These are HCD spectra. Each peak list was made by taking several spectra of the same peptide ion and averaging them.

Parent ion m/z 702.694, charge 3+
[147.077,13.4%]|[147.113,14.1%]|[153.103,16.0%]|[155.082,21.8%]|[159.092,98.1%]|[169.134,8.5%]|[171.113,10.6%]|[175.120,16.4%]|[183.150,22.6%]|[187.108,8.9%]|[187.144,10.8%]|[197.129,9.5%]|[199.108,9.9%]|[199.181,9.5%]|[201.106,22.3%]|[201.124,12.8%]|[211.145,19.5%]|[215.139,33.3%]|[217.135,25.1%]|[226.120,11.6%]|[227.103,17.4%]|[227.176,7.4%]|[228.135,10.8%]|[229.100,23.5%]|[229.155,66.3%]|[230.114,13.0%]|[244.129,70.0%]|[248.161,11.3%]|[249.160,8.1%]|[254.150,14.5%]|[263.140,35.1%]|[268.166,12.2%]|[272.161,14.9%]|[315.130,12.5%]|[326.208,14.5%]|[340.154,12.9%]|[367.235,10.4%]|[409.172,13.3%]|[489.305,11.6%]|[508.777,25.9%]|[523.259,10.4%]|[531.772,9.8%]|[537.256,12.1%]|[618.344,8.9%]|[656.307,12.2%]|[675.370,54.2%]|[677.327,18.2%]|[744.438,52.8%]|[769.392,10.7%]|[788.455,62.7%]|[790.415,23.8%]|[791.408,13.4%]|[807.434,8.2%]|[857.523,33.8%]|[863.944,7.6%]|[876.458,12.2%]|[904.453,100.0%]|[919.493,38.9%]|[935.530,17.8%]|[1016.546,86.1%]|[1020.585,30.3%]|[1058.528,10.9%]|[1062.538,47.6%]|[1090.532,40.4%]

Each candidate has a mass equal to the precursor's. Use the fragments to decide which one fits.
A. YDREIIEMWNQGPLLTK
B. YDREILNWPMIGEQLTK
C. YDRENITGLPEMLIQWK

Candidate B. The b and y ion matches total 4 for A, 13 for B and 3 for C.

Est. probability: 99%
Fragment annotation: y1 at 147.11, y2 at 248.16, y4 at 489.31, y5 at 618.34, y6 at 675.37, y7 at 788.46, y8 at 919.49, y9 at 1016.55, y9^2 at 508.78, b5 at 677.33, b6 at 790.42, b7 at 904.45, b8 at 1090.53, b8-NH3^2 at 537.26, a7 at 876.46, a8 at 1062.54, internal GEQ at 315.13, internal PMIGEQ at 656.31, immonium W at 159.09, b6 isotope at 791.41